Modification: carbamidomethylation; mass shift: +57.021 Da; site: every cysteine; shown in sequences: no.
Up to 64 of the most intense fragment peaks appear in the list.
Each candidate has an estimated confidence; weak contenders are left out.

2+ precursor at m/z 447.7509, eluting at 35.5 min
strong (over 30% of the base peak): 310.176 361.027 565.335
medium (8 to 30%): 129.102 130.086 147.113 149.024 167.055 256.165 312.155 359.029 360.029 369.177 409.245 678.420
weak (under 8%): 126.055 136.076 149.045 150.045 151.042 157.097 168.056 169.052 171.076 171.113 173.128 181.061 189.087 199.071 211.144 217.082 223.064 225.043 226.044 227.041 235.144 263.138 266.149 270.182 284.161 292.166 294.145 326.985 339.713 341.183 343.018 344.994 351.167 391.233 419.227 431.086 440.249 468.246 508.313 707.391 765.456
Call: ESLGVVYK, 0.99
Modifications: none
Formula: C41H67N9O13
Calculated mass: 893.4858 Da
Share of listed intensity explained: 50%
Protein match: E3 ubiquitin-protein ligase RNF113A (RNF113A, O15541)
Neutral mass: 893.487 Da
Order not fixed by the main ion series: none
Matched peaks: y5 = 565.335, y2 = 310.176, y3 = 409.245, b4-H2O = 369.177, y1 = 147.113, y1-H2O = 129.102, b3-H2O = 312.155, internal GVV = 256.165, y6 = 678.420, y1-NH3 = 130.086, y4 = 508.313, internal VY-CO = 235.144, b2-H2O = 199.071, imm Y = 136.076, a2 = 189.087, b5-H2O = 468.246, y2-H2O = 292.166, y7 = 765.456, b2 = 217.082, internal GVVY = 419.227, internal VY = 263.138, y6^2 = 339.713, internal LG = 171.113, internal LGV = 270.182, internal GV = 157.097, y3-H2O = 391.233

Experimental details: The sample material stems from Homo sapiens. Which fragmentation method? HCD.